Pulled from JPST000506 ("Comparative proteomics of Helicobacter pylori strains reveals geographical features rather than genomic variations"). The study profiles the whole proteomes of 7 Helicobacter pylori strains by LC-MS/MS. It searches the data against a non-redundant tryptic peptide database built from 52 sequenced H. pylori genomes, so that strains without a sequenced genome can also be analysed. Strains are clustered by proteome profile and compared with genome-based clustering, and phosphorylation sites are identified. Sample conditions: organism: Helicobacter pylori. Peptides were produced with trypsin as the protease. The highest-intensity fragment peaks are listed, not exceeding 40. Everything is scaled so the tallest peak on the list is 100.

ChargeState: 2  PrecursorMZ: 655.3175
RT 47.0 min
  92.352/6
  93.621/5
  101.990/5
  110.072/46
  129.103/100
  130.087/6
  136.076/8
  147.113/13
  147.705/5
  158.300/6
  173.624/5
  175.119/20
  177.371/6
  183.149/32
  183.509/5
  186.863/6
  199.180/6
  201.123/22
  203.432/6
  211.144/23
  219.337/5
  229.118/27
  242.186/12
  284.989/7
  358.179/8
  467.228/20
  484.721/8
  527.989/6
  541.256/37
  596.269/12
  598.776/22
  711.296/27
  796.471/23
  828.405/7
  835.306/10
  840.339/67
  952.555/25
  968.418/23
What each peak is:
y1: 175.119
y3: 467.228
y4: 596.269
y5: 711.296
y6: 840.339
y7²⁺: 484.721
y9²⁺: 598.776
b2: 229.118
a2: 201.123
int LK: 242.186
imm. Y: 136.076
Candidate: LDLKEDEYER
ID confidence: 0.99
Other possibilities: none
Mods: none
Mass error: +0.5 ppm
Bonds covered: 8 of 9
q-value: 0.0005
Source protein: DNA repair protein RecN (recN, O25943)
Location: 201-210
Precursor neutral mass: 1308.620 Da
Order not shown by the fragments: Y8-E9